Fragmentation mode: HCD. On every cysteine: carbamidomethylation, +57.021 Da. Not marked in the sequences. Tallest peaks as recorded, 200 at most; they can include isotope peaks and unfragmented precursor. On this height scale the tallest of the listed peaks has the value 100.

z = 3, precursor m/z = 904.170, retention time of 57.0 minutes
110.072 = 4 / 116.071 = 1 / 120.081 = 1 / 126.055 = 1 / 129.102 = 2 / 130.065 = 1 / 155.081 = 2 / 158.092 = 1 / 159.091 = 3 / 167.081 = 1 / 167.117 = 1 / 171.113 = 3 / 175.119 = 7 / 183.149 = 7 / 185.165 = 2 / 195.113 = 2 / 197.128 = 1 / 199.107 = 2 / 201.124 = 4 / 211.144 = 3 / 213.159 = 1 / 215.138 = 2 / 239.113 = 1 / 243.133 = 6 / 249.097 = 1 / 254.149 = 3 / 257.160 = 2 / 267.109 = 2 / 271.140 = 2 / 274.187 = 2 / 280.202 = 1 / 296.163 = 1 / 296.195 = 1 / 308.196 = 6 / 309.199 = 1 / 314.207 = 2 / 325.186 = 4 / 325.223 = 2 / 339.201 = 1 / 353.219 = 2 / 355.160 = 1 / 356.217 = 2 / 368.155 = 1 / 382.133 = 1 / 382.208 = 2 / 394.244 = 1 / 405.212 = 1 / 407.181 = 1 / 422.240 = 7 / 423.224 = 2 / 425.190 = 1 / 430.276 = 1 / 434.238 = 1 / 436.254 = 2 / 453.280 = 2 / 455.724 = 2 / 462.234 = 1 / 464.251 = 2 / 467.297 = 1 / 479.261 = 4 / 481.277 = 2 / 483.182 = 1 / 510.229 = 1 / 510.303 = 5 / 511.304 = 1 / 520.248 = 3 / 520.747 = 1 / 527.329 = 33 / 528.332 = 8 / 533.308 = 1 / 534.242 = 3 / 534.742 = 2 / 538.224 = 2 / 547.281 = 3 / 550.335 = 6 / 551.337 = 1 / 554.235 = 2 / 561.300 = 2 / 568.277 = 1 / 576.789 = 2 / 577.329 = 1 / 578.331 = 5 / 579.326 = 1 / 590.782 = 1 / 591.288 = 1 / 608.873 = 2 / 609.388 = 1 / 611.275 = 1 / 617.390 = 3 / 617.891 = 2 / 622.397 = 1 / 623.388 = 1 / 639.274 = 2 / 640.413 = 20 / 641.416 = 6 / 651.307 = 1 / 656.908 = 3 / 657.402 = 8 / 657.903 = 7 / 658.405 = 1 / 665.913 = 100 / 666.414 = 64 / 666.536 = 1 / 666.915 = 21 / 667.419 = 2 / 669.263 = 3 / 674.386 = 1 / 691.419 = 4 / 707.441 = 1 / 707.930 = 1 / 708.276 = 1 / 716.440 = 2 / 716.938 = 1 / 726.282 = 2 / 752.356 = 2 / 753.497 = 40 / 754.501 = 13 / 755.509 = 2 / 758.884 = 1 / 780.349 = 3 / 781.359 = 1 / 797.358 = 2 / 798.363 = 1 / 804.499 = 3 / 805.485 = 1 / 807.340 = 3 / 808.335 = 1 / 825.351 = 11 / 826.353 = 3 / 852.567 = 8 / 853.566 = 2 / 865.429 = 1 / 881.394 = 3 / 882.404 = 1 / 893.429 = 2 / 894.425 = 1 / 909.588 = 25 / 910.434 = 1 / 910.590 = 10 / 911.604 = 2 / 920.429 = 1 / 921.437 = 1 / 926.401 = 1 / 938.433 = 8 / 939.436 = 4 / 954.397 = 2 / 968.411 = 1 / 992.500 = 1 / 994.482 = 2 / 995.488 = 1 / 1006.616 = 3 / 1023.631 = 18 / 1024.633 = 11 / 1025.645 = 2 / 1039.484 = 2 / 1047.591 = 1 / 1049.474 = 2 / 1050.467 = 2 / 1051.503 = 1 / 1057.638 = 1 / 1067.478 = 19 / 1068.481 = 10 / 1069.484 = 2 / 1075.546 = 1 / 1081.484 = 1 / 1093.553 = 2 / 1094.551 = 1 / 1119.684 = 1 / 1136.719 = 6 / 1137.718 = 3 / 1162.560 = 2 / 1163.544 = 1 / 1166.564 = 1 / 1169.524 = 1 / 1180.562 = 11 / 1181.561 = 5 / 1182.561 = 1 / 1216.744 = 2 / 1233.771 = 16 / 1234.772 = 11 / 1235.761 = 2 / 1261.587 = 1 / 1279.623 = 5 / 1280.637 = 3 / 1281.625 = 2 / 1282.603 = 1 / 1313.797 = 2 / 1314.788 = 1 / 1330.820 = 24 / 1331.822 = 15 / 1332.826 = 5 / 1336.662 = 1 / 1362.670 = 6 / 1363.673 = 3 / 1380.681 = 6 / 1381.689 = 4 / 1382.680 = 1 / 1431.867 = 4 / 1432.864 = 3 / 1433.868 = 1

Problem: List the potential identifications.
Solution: WTHEDGVLELVTPPLNGVILPGVVR (0.99)

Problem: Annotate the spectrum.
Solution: y1 at 175.12 | y2 at 274.19 | y4 at 430.28 | y5 at 527.33 | y6 at 640.41 | y7 at 753.50 | y8 at 852.57 | y9 at 909.59 | y10 at 1023.63 | y11 at 1136.72 | y12 at 1233.77 | y12 2+ at 617.39 | y13 at 1330.82 | y13 2+ at 665.91 | y14 at 1431.87 | y14 2+ at 716.44 | b3 at 425.19 | b4 at 554.24 | b5 at 669.26 | b6 at 726.28 | b7 at 825.35 | b8 at 938.43 | b9 at 1067.48 | b9 2+ at 534.24 | b10 at 1180.56 | b10 2+ at 590.78 | b11 at 1279.62 | b12 at 1380.68 | y1-NH3 at 158.09 | y2-NH3 at 257.16 | y5-NH3 at 510.30 | y6-NH3 at 623.39 | y11-NH3 at 1119.68 | y12-NH3 at 1216.74 | y12-NH3 2+ at 608.87 | y13-NH3 at 1313.80 | y13-NH3 2+ at 657.40 | y14-NH3 2+ at 707.93 | b3-H2O at 407.18 | b6-H2O at 708.28 | b7-H2O at 807.34 | b8-H2O at 920.43 | b9-H2O at 1049.47 | b10-H2O at 1162.56 | b12-H2O at 1362.67 | a7 at 797.36 | a9 at 1039.48 | int. PG at 155.08 | int. PP-CO at 167.12 | int. TP-CO at 171.11 | int. PL-CO at 183.15 | int. VL-CO at 185.17 | int. PP at 195.11 | int. TP at 199.11 | int. VT at 201.12 | int. PL at 211.14 | int. VL at 213.16 | int. LE-CO at 215.14 | int. TH at 239.11 | int. LE at 243.13 | int. HE-H2O at 249.10 | int. PGV at 254.15 | int. HE at 267.11 | int. NGV at 271.14 | int. LVT-H2O at 296.20 | int. PPL at 308.20 | int. LVT at 314.21 | int. PLN at 325.19 | int. PGVV at 353.22 | int. LEL at 356.22 | int. THE at 368.16 | int. HED at 382.13 | int. PLNG at 382.21 | int. PPLN at 422.24 | int. PPLNG at 479.26 | int. PLNGV at 481.28 | int. THED at 483.18 | int. PPLNGV at 578.33 | imm H at 110.07 | imm W at 159.09 | int. PPL isotope at 309.20 | y5-NH3 isotope at 511.30 | y5 isotope at 528.33 | b9 2+ isotope at 534.74 | b10 2+ isotope at 591.29 | y12 2+ isotope at 617.89 | y6 isotope at 641.42 | y13-NH3 2+ isotope at 657.90 | y13-NH3 2+ 2nd isotope at 658.41 | y13 2+ isotope at 666.41 | y13 2+ 2nd isotope at 666.92 | y13 2+ 3rd isotope at 667.42 | y14 2+ isotope at 716.94 | y7 isotope at 754.50 | y7 2nd isotope at 755.51 | a7 isotope at 798.36 | b7 isotope at 826.35 | y8 isotope at 853.57 | y9 isotope at 910.59 | b8-H2O isotope at 921.44 | b8 isotope at 939.44 | y10 isotope at 1024.63 | y10 2nd isotope at 1025.65 | b9 isotope at 1068.48 | b9 2nd isotope at 1069.48 | y11 isotope at 1137.72 | b10 isotope at 1181.56 | b10 2nd isotope at 1182.56 | y12 isotope at 1234.77 | b11 isotope at 1280.64 | y13 isotope at 1331.82 | y13 2nd isotope at 1332.83 | b12-H2O isotope at 1363.67 | b12 isotope at 1381.69 | y14 isotope at 1432.86 | y14 2nd isotope at 1433.87

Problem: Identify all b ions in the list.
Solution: b3, b4, b5, b6, b7, b8, b9, b10, b11 and b12.

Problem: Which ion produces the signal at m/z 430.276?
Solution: Assignment for m/z 430.276: y4, i.e. the last 4 residues (GVVR), charge 1+.

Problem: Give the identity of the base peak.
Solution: The peak at m/z 665.913 is y13 2+: the last 13 residues (PPLNGVILPGVVR), charge 2+.

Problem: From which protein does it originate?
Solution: Branched-chain-amino-acid aminotransferase, mitochondrial (BCAT2, O15382), residues 274 to 298.